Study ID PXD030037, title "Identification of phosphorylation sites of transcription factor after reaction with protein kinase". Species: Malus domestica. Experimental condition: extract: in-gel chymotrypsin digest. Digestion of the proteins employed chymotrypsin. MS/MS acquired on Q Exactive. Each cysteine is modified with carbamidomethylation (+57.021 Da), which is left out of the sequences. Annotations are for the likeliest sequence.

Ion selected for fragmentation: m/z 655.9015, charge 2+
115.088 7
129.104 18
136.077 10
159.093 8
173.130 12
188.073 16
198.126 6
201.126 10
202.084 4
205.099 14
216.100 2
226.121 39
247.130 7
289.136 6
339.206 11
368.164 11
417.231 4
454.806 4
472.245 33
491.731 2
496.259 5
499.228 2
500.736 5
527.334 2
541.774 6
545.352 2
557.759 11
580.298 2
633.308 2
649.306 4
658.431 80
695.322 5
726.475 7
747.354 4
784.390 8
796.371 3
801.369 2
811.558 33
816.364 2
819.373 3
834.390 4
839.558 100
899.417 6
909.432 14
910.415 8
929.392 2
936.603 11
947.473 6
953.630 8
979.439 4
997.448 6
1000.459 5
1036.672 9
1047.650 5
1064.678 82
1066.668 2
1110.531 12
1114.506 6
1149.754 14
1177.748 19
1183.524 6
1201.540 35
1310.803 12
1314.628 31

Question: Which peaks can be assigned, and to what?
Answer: 247.13 is y2 | 339.21 is int IPQ | 472.25 is y4 | 527.33 is int KRIE | 726.48 is b6 | 811.56 is a7 | 839.56 is b7 | 936.60 is b8 | 1036.67 is a9 | 1047.65 is b9-NH3 | 1064.68 is b9 | 1149.75 is a10 | 1177.75 is b10

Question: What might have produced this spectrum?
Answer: KKRIEAIPQID (prob. 0.99)